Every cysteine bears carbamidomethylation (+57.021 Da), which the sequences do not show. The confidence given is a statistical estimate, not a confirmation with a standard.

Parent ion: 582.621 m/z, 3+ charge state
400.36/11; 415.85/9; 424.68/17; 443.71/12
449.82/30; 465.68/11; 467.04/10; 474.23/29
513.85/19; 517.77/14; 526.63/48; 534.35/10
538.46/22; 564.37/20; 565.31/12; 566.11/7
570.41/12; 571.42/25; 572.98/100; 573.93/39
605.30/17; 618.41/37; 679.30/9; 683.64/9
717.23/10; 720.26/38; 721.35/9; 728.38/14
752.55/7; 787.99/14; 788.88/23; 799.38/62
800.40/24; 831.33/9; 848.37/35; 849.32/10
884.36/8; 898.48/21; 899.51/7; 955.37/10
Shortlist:
#1 KLEEDLAVQDDTNQK | 99%
PTMs: none | Calculated monoisotopic mass: 1744.8479 Da | Intensity explained: 45% | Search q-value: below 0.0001 | Source protein: Myosin heavy chain, non-muscle (CGI_10008717, K1QXX7) | Observed mass: 1744.841 Da | Stretches of unproven order: K1-L6, D11-K15
Assigned peaks:
mz,ion
605.30,y(5)
720.26,y(6)
848.37,y(7)
424.68,y(7)(2+)
474.23,y(8)(2+)
728.38,b(6)
799.38,b(7)
400.36,b(7)(2+)
898.48,b(8)
449.82,b(8)(2+)
513.85,b(9)(2+)
571.42,b(10)(2+)
831.33,y(7)-17
415.85,y(7)-18(2+)
679.30,b(12)(2+) or y(12)-18(2+)
721.35,y(6)+i
849.32,y(7)+i
899.51,b(8)+i

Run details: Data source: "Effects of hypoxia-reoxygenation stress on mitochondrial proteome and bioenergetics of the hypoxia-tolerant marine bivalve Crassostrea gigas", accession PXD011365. The sample derives from Magallana gigas. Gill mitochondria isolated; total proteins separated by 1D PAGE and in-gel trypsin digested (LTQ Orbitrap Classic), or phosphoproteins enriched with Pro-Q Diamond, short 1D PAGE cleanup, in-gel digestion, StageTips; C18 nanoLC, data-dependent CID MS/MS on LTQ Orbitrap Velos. Experimental condition: material: gill mitochondria; extract: phosphoprotein-enriched mitochondrial proteins. Protease: trypsin. MS2 resolution: low (0.5 m/z tolerance).